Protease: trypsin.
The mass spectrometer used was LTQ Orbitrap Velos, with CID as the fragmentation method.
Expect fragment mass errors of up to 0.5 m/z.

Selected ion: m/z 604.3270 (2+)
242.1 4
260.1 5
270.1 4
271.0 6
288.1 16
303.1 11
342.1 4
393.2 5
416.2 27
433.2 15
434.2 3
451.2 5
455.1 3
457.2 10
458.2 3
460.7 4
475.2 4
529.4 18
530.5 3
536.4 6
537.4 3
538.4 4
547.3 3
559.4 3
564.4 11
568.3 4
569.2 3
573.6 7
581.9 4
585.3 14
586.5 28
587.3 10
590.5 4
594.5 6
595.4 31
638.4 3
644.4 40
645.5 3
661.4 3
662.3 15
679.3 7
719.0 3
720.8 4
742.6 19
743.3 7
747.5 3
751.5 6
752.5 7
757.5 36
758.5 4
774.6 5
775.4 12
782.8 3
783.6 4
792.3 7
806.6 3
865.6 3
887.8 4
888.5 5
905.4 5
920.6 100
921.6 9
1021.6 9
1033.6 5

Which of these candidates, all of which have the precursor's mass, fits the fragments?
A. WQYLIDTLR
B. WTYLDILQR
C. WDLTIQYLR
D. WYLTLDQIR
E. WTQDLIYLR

Answer B: WTYLDILQR. Matched b and y ions stand at 4 for A, 15 for B, 6 for C, 8 for D and 11 for E.

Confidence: very strong
Peak assignments: 260.1: a2+, 270.1: b2-H2O+, 288.1: b2+, 303.1: y2+, 416.2: y3+, 433.2: b3-H2O+, 451.2: b3+, 529.4: y4+, 530.5: y4+ M+1, 564.4: b4+, 595.4: precursor-H2O++, 644.4: y5+, 645.5: y5+ M+1, 661.4: b5-H2O+, 662.3: b5-NH3+, 679.3: b5+, 757.5: y6+, 758.5: y6+ M+1, 905.4: b7+, 920.6: y7+, 921.6: y7+ M+1, 1021.6: y8+, 1033.6: b8+